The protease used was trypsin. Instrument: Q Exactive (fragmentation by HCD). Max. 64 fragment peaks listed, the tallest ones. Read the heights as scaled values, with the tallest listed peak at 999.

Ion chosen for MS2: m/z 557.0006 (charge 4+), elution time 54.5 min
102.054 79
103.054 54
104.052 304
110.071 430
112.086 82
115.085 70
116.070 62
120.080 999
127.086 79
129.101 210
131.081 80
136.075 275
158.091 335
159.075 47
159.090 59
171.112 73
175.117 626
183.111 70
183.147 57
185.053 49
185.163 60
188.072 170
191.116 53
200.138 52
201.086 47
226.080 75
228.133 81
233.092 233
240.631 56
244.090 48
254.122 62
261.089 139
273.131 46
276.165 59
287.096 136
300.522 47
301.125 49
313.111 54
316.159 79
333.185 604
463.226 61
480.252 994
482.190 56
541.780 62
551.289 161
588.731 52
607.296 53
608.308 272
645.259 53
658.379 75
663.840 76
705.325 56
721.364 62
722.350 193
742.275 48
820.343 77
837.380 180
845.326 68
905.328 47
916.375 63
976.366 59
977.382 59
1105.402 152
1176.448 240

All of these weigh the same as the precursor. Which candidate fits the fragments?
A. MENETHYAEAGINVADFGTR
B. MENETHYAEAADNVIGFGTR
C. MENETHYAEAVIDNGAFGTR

Candidate C.

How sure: confident, 99%
Fragment matches: E immonium 102.05, M immonium 104.05, H immonium 110.07, R-NH3 immonium 112.09, F immonium 120.08, GT-CO internal 131.08, Y immonium 136.08, y1-NH3 158.09, GT internal 159.08, AV internal 171.11, y1 175.12, AE internal 201.09, EN-H2O internal 226.08, a2 233.09, y4^2 240.63, EN internal 244.09, b2 261.09, HY-CO internal 273.13, y2 276.17, DNG internal 287.10, HY internal 301.13, y3-NH3 316.16, y3 333.19, y4-NH3 463.23, y4 480.25, y5 551.29, b10^2 588.73, y6 608.31, y7-NH3 705.33, y7 722.35, b6 742.28, y8-NH3 820.34, y8 837.38, b7 905.33, b8 976.37, b9 1105.40, b10 1176.45